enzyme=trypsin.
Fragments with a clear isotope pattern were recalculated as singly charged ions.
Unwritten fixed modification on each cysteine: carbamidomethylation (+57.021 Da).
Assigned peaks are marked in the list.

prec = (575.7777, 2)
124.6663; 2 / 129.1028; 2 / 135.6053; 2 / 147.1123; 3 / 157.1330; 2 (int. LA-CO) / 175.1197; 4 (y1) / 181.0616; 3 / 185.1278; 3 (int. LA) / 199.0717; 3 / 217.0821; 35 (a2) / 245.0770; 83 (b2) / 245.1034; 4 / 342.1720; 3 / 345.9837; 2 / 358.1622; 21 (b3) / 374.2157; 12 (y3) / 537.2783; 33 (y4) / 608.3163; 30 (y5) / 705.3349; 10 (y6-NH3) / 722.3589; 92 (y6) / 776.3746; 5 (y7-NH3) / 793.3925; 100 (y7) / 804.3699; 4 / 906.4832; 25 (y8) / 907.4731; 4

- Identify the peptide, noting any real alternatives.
  DELANAYAQR (99%)

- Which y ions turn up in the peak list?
  y1, y3, y4, y5, y6, y7 and y8.

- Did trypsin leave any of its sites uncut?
  No missed cleavages.

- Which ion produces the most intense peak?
  At m/z 793.3925 the ion is y7, which denotes the last 7 residues (ANAYAQR), charge 1+.